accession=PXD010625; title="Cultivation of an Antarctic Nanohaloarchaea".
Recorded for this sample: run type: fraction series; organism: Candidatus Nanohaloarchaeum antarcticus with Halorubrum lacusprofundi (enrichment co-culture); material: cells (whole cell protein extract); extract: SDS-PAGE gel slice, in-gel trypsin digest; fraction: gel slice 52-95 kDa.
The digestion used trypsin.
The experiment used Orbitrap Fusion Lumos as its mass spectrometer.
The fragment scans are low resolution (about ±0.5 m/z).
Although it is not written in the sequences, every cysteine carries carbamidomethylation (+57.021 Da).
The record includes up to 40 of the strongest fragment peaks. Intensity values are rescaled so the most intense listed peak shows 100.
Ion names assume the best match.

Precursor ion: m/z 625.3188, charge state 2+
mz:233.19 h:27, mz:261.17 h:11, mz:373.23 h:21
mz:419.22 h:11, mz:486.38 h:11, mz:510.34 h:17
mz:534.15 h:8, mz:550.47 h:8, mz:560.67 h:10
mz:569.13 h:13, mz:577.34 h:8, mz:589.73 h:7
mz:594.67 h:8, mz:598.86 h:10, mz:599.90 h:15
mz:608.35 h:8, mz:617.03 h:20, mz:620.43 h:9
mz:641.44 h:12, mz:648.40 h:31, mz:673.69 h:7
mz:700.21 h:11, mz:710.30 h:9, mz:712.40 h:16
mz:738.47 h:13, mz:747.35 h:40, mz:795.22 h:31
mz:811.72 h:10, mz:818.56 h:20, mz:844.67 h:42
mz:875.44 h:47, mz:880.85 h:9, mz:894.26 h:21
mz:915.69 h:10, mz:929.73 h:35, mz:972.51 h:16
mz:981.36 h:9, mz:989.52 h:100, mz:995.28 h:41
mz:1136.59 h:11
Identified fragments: 233.19 a2, 261.17 b2, 419.22 y3, 486.38 y9-H2O++ or b5-NH3, 534.15 y4, 648.40 y5, 747.35 y6, 818.56 y7, 875.44 y8, 972.51 y9-NH3, 989.52 y9, 1136.59 y10
Putative IDs:
  LFNGAVNDFPR - 99%
Chemical formula: C57H84N16O16
Calculated mass: 1248.6251 Da
Explained intensity: 44%
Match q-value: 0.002
Order taken from the database: F9-R11